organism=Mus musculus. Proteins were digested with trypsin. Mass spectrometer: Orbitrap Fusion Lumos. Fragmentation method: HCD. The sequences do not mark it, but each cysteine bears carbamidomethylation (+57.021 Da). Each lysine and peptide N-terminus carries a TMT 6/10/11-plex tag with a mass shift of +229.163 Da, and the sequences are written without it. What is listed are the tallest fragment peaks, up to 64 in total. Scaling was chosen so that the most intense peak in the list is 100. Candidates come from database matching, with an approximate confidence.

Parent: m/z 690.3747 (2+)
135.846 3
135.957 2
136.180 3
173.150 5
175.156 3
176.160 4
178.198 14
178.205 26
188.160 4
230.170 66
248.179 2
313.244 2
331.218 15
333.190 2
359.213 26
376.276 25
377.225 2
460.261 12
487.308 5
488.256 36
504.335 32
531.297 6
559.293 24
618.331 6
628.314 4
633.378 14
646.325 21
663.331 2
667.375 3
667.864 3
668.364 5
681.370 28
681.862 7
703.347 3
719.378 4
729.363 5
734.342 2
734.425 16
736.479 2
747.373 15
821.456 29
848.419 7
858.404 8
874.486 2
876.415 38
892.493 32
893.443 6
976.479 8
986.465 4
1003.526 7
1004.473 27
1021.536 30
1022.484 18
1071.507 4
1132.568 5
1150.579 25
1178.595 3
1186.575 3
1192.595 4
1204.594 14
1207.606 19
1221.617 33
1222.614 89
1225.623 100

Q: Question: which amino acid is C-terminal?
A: Lysine, symbol K.

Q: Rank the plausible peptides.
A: EEASTEQK (very strong)

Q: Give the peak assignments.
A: 376.276 -> y1 +K | 504.335 -> y2 +Q | 633.378 -> y3 +E | 734.425 -> y4 +T | 821.456 -> y5 +S | 892.493 -> y6 +A | 1021.536 -> y7 +E | 359.213 -> b1 +E | 488.256 -> b2 +E | 559.293 -> b3 +A | 646.325 -> b4 +S | 747.373 -> b5 +T | 876.415 -> b6 +E | 1004.473 -> b7 +Q | 487.308 -> y2-NH3 | 874.486 -> y6-H2O | 1003.526 -> y7-H2O | 628.314 -> b4-H2O | 729.363 -> b5-H2O | 858.404 -> b6-H2O | 986.465 -> b7-H2O | 331.218 -> a1 | 460.261 -> a2 | 531.297 -> a3 | 618.331 -> a4 | 719.378 -> a5 | 848.419 -> a6 | 976.479 -> a7 | 681.370 -> parent-H2O++ | 681.862 -> parent-NH3++ | 230.170 -> tag ion